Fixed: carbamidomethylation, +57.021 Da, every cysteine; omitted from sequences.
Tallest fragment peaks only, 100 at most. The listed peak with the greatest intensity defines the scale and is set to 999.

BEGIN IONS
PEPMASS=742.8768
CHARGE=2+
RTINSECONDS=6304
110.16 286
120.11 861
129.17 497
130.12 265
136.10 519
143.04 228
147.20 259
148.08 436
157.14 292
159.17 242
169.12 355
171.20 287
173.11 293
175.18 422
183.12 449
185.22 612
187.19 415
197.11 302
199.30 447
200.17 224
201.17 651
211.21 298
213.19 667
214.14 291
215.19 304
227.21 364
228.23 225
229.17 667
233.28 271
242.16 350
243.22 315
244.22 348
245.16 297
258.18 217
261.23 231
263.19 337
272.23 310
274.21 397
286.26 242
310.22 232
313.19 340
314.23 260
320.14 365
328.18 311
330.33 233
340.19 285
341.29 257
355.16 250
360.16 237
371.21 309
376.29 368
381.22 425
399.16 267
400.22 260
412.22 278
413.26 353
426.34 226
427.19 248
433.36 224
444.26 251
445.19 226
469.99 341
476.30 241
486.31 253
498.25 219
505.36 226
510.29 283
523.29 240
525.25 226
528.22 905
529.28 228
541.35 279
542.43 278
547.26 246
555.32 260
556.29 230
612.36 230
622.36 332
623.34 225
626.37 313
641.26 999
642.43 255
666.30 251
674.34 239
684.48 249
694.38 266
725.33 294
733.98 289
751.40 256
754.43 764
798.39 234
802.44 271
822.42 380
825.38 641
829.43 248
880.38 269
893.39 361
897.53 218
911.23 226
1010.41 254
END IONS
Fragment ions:
| m/z | ion |
|---|---|
| 148.08 | y1 |
| 263.19 | y2 |
| 320.14 | y3 |
| 476.30 | y5 |
| 547.26 | y6 |
| 227.21 | b2 |
| 328.18 | b3 |
| 399.16 | b4 |
| 528.22 | b5 |
| 641.26 | b6 |
| 754.43 | b7 |
| 825.38 | b8 |
| 310.22 | b3-H2O |
| 381.22 | b4-H2O |
| 510.29 | b5-H2O |
| 733.98 | precursor-H2O++ |
| 642.43 | b6 iso1 |
Interpretation: (+26)-EATAELLAIAGVGDE
Chance of being right: 85%
Matched intensity: 22% | Bonds covered: 12 of 14 | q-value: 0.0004 | Residues whose order the peaks leave open: E1-A2, G11-V12

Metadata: The sample: organism: Salmonella enterica serovar Typhimurium; material: cells; medium: M9CA medium with glucose. Proteins were cut into peptides with trypsin. What were the spectra measured on? Orbitrap Fusion Lumos. Fragment m/z values are accurate only to about 0.5.